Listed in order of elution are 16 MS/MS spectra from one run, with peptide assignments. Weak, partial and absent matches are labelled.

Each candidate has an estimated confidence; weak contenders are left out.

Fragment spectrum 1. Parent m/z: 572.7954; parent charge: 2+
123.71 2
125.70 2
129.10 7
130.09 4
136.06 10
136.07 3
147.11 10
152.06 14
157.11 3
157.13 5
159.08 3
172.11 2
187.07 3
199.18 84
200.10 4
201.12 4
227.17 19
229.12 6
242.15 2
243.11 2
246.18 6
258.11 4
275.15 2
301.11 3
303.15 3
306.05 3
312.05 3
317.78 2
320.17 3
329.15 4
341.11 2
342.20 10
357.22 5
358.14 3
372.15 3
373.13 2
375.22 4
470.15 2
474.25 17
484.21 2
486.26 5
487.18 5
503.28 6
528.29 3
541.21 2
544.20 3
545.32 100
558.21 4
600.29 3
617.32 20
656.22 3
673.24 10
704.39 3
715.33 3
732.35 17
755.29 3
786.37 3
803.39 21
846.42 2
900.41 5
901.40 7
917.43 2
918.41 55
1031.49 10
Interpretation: LLDAN(deam)NQEVK - confident, 98%
Elemental formula: C48H81N13O19 | Theoretical neutral mass: 1143.5772 Da
Labelled peaks: 147.11 = y1, 246.18 = y2, 375.22 = y3, 503.28 = y4, 617.32 = y5, 732.35 = y6, 803.39 = y7, 918.41 = y8, 1031.49 = y9, 227.17 = b2, 342.20 = b3, 129.10 = y1-H2O, 130.09 = y1-NH3, 357.22 = y3-H2O, 486.26 = y4-NH3, 786.37 = y7-NH3, 900.41 = y8-H2O, 199.18 = a2, 159.08 = internal DA-CO, 187.07 = internal DA, 201.12 = internal LD-CO, 229.12 = internal LD, 243.11 = internal NQ, 258.11 = internal QE, 301.11 = internal AN(deam)N, 358.14 = internal N(deam)NQ, 372.15 = internal NQE, 487.18 = internal N(deam)NQE

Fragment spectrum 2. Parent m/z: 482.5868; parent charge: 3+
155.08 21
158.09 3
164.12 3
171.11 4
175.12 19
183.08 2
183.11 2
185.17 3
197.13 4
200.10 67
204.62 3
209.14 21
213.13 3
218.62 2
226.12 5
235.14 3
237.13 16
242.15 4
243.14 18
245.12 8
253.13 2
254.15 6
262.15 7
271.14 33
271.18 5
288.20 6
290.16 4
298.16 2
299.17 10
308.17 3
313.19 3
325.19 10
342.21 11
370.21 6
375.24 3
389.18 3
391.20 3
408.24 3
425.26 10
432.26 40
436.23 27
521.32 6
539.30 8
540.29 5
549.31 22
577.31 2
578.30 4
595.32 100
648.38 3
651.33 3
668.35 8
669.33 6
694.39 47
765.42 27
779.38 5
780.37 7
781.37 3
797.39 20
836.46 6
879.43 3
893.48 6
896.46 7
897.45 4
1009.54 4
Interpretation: HVAQLVEENHLR picked at isotope +1 - fairly confident, 85%
Elemental formula: C62H101N21O19 | Theoretical neutral mass: 1443.7583 Da
Labelled peaks: 175.12 = y1, 288.20 = y2, 425.26 = y3, 213.13 = y3²⁺, 539.30 = y4, 668.35 = y5, 797.39 = y6, 896.46 = y7, 1009.54 = y8, 237.13 = b2, 308.17 = b3, 436.23 = b4, 218.62 = b4²⁺, 549.31 = b5, 648.38 = b6, 158.09 = y1-NH3, 271.18 = y2-NH3, 408.24 = y3-NH3, 204.62 = y3-NH3²⁺, 779.38 = y6-H2O, 879.43 = y7-NH3, 290.16 = b3-H2O, 209.14 = a2, 521.32 = a5, 299.17 = internal VAQ, 313.19 = internal AQL

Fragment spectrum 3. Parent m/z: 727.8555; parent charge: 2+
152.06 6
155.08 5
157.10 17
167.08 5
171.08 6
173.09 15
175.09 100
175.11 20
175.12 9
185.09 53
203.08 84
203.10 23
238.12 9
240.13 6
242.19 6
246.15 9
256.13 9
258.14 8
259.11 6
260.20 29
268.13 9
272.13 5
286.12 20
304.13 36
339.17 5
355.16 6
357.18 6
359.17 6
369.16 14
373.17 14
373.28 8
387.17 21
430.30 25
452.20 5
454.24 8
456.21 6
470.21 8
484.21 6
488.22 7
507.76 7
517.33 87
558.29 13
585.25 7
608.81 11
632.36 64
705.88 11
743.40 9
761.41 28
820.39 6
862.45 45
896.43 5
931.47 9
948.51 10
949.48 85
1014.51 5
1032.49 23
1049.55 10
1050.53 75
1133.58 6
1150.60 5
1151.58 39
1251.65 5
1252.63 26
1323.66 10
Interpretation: MATTTSTEN(deam)SGLLK - confident, 99%
Elemental formula: C59H103N15O25S | Theoretical neutral mass: 1453.6970 Da
Labelled peaks: 260.20 = y2, 373.28 = y3, 430.30 = y4, 517.33 = y5, 632.36 = y6, 761.41 = y7, 862.45 = y8, 949.48 = y9, 1050.53 = y10, 1151.58 = y11, 1252.63 = y12, 1323.66 = y13, 203.08 = b2, 304.13 = b3, 242.19 = y2-H2O, 931.47 = y9-H2O, 1133.58 = y11-H2O, 286.12 = b3-H2O, 387.17 = b4-H2O, 488.22 = b5-H2O, 175.09 = a2, 155.08 = internal AT-H2O, 173.09 = internal AT, 175.11 = internal TT-CO, 185.09 = internal TT-H2O, 203.10 = internal TT, 240.13 = internal SGL-H2O, 258.14 = internal SGL, 373.17 = internal N(deam)SGL

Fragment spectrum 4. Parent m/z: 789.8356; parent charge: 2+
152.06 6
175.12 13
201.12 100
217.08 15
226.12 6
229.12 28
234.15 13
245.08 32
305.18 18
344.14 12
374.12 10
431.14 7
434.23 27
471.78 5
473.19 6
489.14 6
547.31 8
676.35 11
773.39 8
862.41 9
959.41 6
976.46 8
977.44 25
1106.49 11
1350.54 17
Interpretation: DLDEEDAN(deam)EIEASK - confident, 98%
Elemental formula: C63H99N15O32 | Theoretical neutral mass: 1577.6581 Da
Labelled peaks: 234.15 = y2, 305.18 = y3, 434.23 = y4, 547.31 = y5, 676.35 = y6, 862.41 = y8, 977.44 = y9, 1106.49 = y10, 1350.54 = y12, 229.12 = b2, 344.14 = b3, 473.19 = b4, 201.12 = a2, 217.08 = internal DE-CO, 245.08 = internal DE, 374.12 = internal DEE, 431.14 = internal EDAN(deam), 489.14 = internal DEED

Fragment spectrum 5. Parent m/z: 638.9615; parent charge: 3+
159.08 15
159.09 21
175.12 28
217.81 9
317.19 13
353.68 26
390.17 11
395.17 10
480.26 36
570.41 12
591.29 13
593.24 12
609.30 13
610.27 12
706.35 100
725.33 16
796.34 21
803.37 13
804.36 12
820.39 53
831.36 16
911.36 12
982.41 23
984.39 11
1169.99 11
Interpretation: EQHGSAWN(deam)AINPEYAAR - fairly confident, 90%
Elemental formula: C83H119N25O28 | Theoretical neutral mass: 1913.8656 Da
Labelled peaks: 175.12 = y1, 317.19 = y3, 480.26 = y4, 609.30 = y5, 706.35 = y6, 353.68 = y6²⁺, 820.39 = y7, 395.17 = b3, 796.34 = b7, 911.36 = b8, 982.41 = b9, 591.29 = y5-H2O, 803.37 = y7-NH3, 159.08 = internal SA, 390.17 = internal PEY, 159.09 = imm(W)

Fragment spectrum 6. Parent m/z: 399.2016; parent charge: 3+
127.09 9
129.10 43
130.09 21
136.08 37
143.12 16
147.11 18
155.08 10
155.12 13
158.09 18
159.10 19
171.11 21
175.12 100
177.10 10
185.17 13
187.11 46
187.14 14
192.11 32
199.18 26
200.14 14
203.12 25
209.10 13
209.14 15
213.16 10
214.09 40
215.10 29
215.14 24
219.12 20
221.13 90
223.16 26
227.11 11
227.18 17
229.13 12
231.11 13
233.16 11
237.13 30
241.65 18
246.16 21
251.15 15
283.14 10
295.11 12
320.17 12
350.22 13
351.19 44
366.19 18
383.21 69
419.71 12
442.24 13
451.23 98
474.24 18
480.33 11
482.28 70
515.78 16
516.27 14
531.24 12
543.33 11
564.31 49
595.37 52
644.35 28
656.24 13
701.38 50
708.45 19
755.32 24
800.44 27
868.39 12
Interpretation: TFM(ox)VHIP(ox)YR - leaning, 75%
Labelled peaks: 175.12 = y1, 451.23 = y3, 564.31 = y4, 701.38 = y5, 351.19 = y5²⁺, 800.44 = y6, 474.24 = y7²⁺, 158.09 = y1-NH3, 320.17 = y2-H2O, 442.24 = y7-CH4SO²⁺, 231.11 = b2-H2O, 221.13 = a2, 350.22 = internal VHI, 531.24 = internal FM(ox)VH, 136.08 = imm(Y)

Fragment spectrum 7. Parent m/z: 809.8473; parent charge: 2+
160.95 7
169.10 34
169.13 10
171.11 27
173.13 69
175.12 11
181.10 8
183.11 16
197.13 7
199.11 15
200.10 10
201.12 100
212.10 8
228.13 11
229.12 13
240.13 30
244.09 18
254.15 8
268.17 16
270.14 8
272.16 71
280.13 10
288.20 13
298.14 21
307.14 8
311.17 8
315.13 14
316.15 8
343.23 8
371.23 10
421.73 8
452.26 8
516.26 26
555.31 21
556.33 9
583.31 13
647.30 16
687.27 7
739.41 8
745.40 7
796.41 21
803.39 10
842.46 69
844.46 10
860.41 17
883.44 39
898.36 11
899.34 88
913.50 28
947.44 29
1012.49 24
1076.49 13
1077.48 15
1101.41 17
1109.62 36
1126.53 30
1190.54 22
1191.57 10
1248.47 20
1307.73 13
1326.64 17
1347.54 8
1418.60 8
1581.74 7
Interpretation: TVAVFSDPN(deam)C(cam)GYC(cam)K - fairly confident, 95%
Elemental formula: C69H103N17O24S2 | Theoretical neutral mass: 1617.6803 Da
Labelled peaks: 307.14 = y2, 687.27 = y5, 899.34 = y7, 1101.41 = y9, 1248.47 = y10, 1347.54 = y11, 1418.60 = y12, 201.12 = b2, 272.16 = b3, 371.23 = b4, 183.11 = b2-H2O, 254.15 = b3-H2O, 173.13 = a2, 343.23 = a4

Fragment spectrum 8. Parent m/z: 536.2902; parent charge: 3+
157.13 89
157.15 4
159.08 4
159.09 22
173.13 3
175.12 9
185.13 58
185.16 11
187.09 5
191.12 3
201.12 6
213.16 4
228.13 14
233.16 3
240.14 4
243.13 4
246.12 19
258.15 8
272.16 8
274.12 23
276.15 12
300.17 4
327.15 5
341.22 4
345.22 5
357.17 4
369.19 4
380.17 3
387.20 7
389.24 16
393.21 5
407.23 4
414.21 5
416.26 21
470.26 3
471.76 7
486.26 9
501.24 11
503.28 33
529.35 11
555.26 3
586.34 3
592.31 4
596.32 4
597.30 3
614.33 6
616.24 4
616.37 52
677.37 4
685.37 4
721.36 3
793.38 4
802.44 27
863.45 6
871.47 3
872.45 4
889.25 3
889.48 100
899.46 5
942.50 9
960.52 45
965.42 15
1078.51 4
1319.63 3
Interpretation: GQH(cam)LVEEDLLAAVR - doubtful, 25%; (cam)-GQHLVEEDLLAAVR - doubtful, 15%
Labelled peaks (top candidate): 175.12 = y1, 345.22 = y3, 416.26 = y4, 529.35 = y5, 380.17 = b3, 592.31 = b5, 721.36 = b6, 965.42 = b8, 1078.51 = b9

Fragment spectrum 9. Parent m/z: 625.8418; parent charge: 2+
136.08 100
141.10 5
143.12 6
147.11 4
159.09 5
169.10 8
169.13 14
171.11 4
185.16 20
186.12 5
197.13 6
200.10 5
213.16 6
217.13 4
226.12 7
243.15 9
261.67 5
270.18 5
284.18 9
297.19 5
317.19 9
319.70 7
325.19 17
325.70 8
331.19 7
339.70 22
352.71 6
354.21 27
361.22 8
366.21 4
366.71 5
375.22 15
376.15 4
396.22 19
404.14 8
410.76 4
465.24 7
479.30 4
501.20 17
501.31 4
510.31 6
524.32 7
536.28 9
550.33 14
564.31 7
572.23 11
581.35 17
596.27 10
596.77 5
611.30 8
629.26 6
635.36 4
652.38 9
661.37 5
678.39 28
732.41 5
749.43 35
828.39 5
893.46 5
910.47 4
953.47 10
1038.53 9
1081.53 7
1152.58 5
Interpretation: VLGAWLTEAYK - tentative, 40%
Labelled peaks: 147.11 = y1, 611.30 = y5, 910.47 = y7, 1038.53 = y9, 213.16 = b2, 270.18 = b3, 185.16 = a2, 136.08 = imm(Y), 159.09 = imm(W)

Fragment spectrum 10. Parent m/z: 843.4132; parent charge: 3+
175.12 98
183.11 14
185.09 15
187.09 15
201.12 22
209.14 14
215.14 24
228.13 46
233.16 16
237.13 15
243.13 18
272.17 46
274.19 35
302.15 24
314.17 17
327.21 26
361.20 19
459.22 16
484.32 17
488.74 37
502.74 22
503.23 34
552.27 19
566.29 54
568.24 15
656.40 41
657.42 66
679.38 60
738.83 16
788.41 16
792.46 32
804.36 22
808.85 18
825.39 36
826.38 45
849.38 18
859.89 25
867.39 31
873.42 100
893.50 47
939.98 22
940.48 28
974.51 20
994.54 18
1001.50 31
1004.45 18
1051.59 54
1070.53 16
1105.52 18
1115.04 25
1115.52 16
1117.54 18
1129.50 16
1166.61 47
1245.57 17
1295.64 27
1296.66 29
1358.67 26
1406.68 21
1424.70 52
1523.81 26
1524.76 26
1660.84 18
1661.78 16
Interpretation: LWDDHTVHVEEDGTTLLYIDR picked at isotope +1 - confident, 99%
Elemental formula: C112H167N29O38 | Theoretical neutral mass: 2526.2027 Da
Labelled peaks: 175.12 = y1, 566.29 = y4, 679.38 = y5, 792.46 = y6, 893.50 = y7, 994.54 = y8, 1051.59 = y9, 1166.61 = y10, 1295.64 = y11, 1424.70 = y12, 1660.84 = y14, 867.39 = b7, 1004.45 = b8, 502.74 = b8²⁺, 552.27 = b9²⁺, 738.83 = b12²⁺, 1406.68 = y12-H2O, 1105.52 = y19-H2O²⁺, 849.38 = b7-H2O, 808.85 = b14-H2O²⁺, 272.17 = a2, 503.23 = b8²⁺ isotope

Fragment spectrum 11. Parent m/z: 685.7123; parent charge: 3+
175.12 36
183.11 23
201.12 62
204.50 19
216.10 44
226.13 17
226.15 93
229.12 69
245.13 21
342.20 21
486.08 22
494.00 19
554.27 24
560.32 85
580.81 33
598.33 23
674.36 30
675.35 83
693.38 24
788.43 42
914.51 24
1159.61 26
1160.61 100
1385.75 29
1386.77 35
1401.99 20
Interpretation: LDLSQLPKPFQIN(deam)AVNTR - fairly confident, 90%
Elemental formula: C92H151N25O28 | Theoretical neutral mass: 2054.1160 Da
Labelled peaks: 175.12 = y1, 560.32 = y5, 675.35 = y6, 788.43 = y7, 1160.61 = y10, 580.81 = y10²⁺, 1385.75 = y12, 693.38 = y12²⁺, 229.12 = b2, 342.20 = b3, 201.12 = a2, 216.10 = internal SQ, 226.15 = internal PK, 245.13 = internal PF, 598.33 = internal PKPFQ

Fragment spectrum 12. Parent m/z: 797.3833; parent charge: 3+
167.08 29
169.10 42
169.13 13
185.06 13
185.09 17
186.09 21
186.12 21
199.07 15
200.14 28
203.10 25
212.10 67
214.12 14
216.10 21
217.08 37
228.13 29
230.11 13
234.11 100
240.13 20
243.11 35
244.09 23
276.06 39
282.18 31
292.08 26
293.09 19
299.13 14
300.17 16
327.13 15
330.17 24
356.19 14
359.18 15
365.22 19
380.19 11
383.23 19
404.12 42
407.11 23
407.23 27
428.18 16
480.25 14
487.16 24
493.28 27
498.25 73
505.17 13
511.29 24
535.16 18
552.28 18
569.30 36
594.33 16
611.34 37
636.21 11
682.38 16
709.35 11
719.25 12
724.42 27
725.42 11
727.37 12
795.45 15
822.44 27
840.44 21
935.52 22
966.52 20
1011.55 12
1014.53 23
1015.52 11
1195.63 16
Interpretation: GTAPALTDILGGQVNLMC(cam)DQTTN - fairly confident, 90%
Elemental formula: C98H164N28O37S2 | Theoretical neutral mass: 2389.1254 Da
Labelled peaks: 234.11 = y2, 230.11 = b3, 511.29 = b6, 727.37 = b8, 840.44 = b9, 1195.63 = b13, 216.10 = y2-H2O, 217.08 = y2-NH3, 212.10 = b3-H2O, 380.19 = b5-H2O, 493.28 = b6-H2O, 594.33 = b7-H2O, 709.35 = b8-H2O, 822.44 = b9-H2O, 935.52 = b10-H2O, 228.13 = internal LGG, 240.13 = internal APA, 243.11 = internal GGQ, 282.18 = internal PAL, 330.17 = internal LTD, 356.19 = internal LGGQ, 359.18 = internal NLM, 383.23 = internal PALT, 404.12 = internal C(cam)DQ, 407.11 = internal MC(cam)D, 498.25 = internal PALTD, 505.17 = internal C(cam)DQT, 535.16 = internal MC(cam)DQ, 611.34 = internal PALTDI

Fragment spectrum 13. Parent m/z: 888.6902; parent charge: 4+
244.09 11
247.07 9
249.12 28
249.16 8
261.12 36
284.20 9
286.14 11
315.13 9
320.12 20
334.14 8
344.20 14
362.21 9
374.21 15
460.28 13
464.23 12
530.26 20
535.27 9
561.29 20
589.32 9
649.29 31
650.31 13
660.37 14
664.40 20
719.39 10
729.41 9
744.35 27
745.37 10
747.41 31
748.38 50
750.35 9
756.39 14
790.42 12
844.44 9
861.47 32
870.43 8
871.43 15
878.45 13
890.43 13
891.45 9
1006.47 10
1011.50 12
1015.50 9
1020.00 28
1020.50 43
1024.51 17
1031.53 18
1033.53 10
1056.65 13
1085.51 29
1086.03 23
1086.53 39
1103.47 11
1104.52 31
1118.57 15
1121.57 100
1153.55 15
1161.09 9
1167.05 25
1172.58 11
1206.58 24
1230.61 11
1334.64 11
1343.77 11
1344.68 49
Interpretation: TFIASASC(cam)VVN(deam)AGAIPVFADVDPESGNLSAETIAR picked at isotope +1 - fairly confident, 85%
Elemental formula: C154H244N40O54S | Theoretical neutral mass: 3549.7297 Da
Labelled peaks: 460.28 = y4, 589.32 = y5, 660.37 = y6, 747.41 = y7, 374.21 = y7²⁺, 1031.53 = y10, 1118.57 = y11, 1344.68 = y13, 249.12 = b2, 362.21 = b3, 1230.61 = y12-NH3, 344.20 = b3-H2O

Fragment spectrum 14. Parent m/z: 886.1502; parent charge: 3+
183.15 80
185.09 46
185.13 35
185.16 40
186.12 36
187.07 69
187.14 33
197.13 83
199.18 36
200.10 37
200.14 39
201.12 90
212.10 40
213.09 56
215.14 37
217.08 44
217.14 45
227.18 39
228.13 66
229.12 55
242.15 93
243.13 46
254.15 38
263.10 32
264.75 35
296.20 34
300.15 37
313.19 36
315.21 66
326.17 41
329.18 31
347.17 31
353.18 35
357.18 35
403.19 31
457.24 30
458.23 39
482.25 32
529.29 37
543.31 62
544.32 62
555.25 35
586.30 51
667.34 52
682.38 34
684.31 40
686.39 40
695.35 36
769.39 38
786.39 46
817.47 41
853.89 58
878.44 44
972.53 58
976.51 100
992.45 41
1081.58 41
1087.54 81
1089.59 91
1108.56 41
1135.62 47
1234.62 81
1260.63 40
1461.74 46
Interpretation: GIAQIAAQAGLTVNLFDTNAQAVAAAR picked at isotope +1 - tentative, 60%
Labelled peaks: 686.39 = y7, 972.53 = y10, 1087.54 = y11, 1234.62 = y12, 1461.74 = y14, 242.15 = b3, 353.18 = b4-NH3

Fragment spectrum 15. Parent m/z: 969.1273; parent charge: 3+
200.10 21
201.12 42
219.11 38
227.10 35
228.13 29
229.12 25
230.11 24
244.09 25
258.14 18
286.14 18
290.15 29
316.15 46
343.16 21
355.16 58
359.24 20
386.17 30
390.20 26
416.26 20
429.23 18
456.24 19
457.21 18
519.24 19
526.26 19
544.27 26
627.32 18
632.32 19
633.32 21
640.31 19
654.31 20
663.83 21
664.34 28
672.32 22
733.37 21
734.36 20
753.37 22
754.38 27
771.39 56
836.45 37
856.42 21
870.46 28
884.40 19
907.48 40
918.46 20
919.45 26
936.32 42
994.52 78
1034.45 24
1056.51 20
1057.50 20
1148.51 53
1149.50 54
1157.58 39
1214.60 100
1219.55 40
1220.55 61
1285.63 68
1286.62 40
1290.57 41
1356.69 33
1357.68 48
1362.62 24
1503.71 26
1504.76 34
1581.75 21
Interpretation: SLDLDQVVADAQAAFAAAN(deam)DNATLENEK - tentative, 60%; SLDLDQVVADAQAAFAAANDN(deam)ATLENEK - doubtful, 25%
Labelled peaks (top candidate): 390.20 = y3, 519.24 = y4, 632.32 = y5, 733.37 = y6, 918.46 = y8, 1148.51 = y10, 1219.55 = y11, 1290.57 = y12, 201.12 = b2, 316.15 = b3, 429.23 = b4, 544.27 = b5, 672.32 = b6, 771.39 = b7, 870.46 = b8, 1056.51 = b10, 258.14 = y2-H2O, 1286.62 = y25-H2O²⁺, 526.26 = b5-H2O, 654.31 = b6-H2O, 753.37 = b7-H2O, 286.14 = internal VAD, 290.15 = internal AAF, 343.16 = internal DQV, 386.17 = internal ADAQ

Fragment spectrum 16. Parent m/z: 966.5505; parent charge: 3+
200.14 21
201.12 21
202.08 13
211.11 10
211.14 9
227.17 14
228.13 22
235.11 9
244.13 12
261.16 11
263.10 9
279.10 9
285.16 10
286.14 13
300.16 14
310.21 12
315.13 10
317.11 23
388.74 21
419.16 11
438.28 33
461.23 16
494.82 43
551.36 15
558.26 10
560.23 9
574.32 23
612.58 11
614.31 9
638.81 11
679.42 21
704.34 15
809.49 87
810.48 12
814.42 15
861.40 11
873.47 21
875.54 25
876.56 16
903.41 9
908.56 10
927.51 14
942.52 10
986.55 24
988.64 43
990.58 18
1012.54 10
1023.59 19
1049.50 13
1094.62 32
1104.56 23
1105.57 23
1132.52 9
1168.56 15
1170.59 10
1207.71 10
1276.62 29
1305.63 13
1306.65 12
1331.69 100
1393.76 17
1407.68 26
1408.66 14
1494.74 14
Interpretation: QRLPALPVLILSTYPEDQYAINLIR picked at isotope +1 - fairly confident, 90%
Elemental formula: C134H218N34O37 | Theoretical neutral mass: 2895.6222 Da
Labelled peaks: 990.58 = y8, 1331.69 = y11, 1494.74 = y12, 679.42 = b6, 388.74 = b7²⁺, 875.54 = b8, 438.28 = b8²⁺, 988.64 = b9, 494.82 = b9²⁺, 551.36 = b10²⁺, 310.21 = internal LPV

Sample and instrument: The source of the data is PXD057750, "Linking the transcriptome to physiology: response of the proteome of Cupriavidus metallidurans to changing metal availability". Species: Cupriavidus metallidurans CH34. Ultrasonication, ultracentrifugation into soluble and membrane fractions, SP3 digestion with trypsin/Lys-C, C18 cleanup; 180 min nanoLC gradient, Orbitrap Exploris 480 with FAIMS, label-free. Conditions of this sample: medium: Tris-buffered mineral salt medium with sodium gluconate. For digestion, trypsin was used. Fragmentation by HCD; spectra measured on Orbitrap Exploris 480.